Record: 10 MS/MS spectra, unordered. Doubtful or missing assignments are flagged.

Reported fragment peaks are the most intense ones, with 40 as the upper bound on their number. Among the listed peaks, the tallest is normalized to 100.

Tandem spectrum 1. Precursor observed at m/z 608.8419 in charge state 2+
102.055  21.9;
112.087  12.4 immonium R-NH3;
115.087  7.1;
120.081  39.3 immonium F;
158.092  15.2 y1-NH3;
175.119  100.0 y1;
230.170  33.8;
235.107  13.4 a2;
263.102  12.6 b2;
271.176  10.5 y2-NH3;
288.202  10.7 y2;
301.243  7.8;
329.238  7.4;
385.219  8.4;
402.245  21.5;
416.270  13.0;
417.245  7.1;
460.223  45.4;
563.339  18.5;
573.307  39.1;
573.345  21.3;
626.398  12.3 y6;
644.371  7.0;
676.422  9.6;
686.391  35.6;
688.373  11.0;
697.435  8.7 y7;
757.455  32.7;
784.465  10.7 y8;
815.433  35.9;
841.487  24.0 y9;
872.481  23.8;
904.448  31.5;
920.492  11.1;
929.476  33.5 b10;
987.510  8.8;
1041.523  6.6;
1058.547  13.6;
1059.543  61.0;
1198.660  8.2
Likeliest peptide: FDLGSAGPAIIR (confidence 90%)
Modifications: none | Explained intensity: 36%

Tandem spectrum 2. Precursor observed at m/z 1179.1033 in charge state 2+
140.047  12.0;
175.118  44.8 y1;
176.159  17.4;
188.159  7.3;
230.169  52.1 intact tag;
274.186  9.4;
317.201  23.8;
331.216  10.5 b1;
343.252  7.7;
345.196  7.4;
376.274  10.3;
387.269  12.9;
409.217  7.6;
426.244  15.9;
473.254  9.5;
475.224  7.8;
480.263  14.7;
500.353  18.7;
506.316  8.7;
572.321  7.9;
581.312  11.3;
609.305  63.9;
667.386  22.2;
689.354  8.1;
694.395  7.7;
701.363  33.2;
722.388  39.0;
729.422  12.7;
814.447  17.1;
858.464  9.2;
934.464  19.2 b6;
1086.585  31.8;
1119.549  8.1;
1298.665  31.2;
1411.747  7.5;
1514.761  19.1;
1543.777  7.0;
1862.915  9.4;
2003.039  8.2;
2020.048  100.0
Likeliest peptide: [+229.1629]-TVC[+57.0215]QSQ[+0.9840]LEAALGPDGIASPGR (confidence 30%) or [+229.1629]-TVC[+57.0215]Q[+0.9840]SQLEAALGPDGIASPGR (confidence 20%) or anything else (confidence 50%)
The doubt is over which residue is modified.

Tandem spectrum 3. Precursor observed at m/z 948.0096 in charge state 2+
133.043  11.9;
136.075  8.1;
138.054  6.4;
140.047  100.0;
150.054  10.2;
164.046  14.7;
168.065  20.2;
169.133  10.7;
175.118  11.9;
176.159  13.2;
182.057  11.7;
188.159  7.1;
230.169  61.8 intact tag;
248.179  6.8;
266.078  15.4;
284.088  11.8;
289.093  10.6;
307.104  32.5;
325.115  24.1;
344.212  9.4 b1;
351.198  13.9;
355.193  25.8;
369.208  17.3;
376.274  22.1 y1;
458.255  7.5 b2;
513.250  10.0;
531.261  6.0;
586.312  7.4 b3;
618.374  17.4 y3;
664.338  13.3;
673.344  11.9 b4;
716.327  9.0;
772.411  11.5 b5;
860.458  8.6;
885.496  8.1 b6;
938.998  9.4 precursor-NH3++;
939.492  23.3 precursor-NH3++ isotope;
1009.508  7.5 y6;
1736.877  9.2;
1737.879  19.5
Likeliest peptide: [+229.1629]-NNQSVIFEDNQK[+229.1629] isolated at M+1 (confidence 99%)
Modifications: a TMT 6/10/11-plex tag on the N-terminus and a TMT 6/10/11-plex tag on K12 | Explained intensity: 30% | Taxon: Nematostella vectensis

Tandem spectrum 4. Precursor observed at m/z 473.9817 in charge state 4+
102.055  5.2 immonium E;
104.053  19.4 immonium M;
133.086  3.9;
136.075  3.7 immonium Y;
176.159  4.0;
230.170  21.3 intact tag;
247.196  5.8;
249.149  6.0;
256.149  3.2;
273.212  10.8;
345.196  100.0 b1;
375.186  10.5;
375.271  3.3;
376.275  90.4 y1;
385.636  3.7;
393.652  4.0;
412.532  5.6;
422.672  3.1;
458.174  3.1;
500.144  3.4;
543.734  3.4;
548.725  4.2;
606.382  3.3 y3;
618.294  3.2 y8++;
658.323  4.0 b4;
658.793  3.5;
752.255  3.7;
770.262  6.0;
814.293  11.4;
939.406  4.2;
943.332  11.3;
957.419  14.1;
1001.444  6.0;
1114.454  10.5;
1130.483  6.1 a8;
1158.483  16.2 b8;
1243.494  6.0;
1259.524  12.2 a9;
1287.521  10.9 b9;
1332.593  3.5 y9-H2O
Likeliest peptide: [+229.1629]-DPTDGYLEEMVK[+229.1629] + a calcium ion in place of two protons (+37.947 Da) (site open) (confidence 40%) or anything else (confidence 60%)

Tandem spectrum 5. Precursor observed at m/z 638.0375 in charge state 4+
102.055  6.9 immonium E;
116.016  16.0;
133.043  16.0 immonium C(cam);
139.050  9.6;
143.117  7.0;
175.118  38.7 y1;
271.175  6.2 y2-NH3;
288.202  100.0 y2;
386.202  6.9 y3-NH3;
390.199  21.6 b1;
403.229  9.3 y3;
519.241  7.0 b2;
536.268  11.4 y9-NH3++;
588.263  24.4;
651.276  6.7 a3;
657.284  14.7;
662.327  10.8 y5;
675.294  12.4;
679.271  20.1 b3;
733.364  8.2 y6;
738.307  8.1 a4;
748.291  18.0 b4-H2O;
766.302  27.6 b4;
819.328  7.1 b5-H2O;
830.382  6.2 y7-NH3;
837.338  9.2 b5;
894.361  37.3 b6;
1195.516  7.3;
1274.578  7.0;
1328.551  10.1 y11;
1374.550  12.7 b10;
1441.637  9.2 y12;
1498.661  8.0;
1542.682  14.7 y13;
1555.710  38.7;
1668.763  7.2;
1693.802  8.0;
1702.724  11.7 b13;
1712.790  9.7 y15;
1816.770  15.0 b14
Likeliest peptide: [+229.1629]-C[+57.0215]EC[+57.0215]SAGLTLDSIQNAC[+57.0215]VDLR with a calcium ion in place of two protons (+37.947 Da) (unlocalised) (confidence 90%)
Taxon: Nematostella vectensis

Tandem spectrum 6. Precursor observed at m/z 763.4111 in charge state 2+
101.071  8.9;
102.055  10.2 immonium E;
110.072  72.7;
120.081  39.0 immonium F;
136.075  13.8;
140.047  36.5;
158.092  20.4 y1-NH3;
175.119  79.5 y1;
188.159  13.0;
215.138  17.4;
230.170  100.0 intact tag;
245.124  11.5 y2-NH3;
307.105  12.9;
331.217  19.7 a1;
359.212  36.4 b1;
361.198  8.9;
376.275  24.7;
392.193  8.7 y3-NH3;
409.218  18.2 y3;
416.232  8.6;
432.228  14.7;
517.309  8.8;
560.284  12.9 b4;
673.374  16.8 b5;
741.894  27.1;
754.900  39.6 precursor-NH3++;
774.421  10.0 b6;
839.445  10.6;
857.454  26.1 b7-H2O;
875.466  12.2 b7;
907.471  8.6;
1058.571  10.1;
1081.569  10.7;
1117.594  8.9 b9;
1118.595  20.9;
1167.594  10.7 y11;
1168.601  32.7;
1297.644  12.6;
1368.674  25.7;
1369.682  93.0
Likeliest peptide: [+229.1629]-ESGGITTLEFSR (confidence 99%)
Modifications: a TMT 6/10/11-plex tag on the N-terminus | Explained intensity: 49% | Taxon: Nematostella vectensis | Specificity: one end was not made by the enzyme

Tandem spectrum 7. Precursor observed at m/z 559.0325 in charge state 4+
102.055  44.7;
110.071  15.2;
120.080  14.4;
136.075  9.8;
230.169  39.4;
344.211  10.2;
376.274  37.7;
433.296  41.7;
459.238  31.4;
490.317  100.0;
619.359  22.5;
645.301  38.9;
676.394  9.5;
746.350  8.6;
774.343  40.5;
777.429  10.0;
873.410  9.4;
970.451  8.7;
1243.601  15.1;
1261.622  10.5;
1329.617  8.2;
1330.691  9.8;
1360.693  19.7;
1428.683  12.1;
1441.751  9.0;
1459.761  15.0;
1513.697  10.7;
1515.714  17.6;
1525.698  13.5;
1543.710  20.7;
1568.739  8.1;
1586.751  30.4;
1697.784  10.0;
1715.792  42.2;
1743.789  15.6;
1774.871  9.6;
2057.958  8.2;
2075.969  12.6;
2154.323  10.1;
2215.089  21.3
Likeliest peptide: not identified

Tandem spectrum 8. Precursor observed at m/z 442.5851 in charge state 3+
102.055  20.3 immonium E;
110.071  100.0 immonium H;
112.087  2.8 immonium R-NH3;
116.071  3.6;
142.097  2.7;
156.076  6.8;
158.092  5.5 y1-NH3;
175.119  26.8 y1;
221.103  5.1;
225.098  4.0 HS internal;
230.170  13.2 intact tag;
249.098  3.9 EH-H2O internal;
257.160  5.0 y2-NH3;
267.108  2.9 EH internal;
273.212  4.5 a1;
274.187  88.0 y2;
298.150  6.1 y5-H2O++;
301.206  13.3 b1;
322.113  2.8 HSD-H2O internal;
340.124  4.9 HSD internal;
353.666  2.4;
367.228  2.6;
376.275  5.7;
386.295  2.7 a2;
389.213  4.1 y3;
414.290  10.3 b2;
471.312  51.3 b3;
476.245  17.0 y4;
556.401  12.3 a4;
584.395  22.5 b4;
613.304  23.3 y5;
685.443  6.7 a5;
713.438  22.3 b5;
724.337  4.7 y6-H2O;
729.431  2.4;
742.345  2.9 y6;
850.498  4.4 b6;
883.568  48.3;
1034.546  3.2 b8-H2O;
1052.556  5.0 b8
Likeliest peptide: [+229.1629]-ALGLEHSDVR (confidence 99%)
Modifications: a TMT 6/10/11-plex tag on the N-terminus | Explained intensity: 86% | Taxon: Nematostella vectensis | Specificity: one end was not made by the enzyme

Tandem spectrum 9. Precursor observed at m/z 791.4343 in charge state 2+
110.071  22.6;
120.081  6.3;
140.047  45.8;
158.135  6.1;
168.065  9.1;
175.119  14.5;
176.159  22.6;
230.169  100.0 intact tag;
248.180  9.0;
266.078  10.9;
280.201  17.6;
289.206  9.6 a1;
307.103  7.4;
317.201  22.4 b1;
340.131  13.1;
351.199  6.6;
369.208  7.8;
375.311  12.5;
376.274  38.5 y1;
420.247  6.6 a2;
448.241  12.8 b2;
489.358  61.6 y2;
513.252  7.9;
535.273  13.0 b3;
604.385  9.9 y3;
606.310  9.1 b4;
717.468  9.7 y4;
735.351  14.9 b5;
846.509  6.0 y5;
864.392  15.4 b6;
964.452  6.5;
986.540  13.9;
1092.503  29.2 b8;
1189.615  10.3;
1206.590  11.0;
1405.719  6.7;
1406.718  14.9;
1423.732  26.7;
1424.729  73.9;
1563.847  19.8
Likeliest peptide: [+229.1629]-SMSAEELDLK[+229.1629] isolated at M+1 (confidence 99%)
Modifications: a TMT 6/10/11-plex tag on the N-terminus and a TMT 6/10/11-plex tag on K10 | Explained intensity: 47% | Taxon: Nematostella vectensis

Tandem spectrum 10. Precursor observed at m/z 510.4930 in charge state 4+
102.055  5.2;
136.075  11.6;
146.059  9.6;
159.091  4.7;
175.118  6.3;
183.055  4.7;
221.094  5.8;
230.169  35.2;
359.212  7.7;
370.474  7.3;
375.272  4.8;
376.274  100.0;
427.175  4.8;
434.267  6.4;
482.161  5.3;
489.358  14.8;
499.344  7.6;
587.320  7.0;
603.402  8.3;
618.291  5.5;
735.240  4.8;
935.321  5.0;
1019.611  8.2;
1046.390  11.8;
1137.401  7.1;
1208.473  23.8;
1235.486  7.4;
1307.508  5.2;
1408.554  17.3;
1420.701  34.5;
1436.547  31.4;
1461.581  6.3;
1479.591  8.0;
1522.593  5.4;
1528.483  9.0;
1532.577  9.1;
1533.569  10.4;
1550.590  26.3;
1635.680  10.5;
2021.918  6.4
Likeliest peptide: no peptide assigned

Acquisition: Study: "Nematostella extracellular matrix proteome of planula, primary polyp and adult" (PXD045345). Biological source: Nematostella vectensis. Digest: trypsin. Mass spectrometer used: Q Exactive.